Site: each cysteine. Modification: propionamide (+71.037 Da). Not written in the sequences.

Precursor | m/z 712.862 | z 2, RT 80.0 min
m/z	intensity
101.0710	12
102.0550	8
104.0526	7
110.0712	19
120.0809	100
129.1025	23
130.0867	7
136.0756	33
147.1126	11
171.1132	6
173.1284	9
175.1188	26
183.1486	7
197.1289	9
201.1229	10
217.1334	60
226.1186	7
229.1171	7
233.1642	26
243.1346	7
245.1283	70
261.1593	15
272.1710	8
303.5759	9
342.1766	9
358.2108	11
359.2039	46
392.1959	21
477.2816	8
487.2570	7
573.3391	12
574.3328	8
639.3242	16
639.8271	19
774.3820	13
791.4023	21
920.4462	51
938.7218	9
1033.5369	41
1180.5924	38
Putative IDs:
- FPFIEW[Dioxidation]TIPSR (90%)
PTMs: dioxidation on W6; Molecular formula: C69H97N15O18; Theoretical neutral mass: 1423.7136 Da; Cleavages seen: 8 of 10; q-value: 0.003; Source protein: Sulfotransferase (LOC100300896, A0AAA9RW31); Protein's organism: Bos taurus; Precursor neutral mass: 1423.709 Da
Peak identities: 175.1188: y1, 359.2039: y3, 573.3391: y5, 791.4023: y6, 920.4462: y7, 1033.5369: y8, 1180.5924: y9, 639.3242: y10^2, 245.1283: b2, 392.1959: b3, 342.1766: y3-17, 774.3820: y6-17, 217.1334: a2, 233.1642: FI-28 internal, 243.1346: IE internal, 261.1593: FI internal, 358.2108: PFI internal, 487.2570: PFIE internal, 102.0550: E immonium, 120.0809: F immonium, 639.8271: y10^2 isotope

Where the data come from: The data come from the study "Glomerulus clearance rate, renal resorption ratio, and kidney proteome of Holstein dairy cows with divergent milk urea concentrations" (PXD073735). Material from Bos taurus was analysed. Sample conditions: strain: German Holstein; material: kidney cortex and medulla; medium: total mixed ration, 15% crude protein. Proteolytic enzyme: trypsin. Acquired on Q Exactive HF.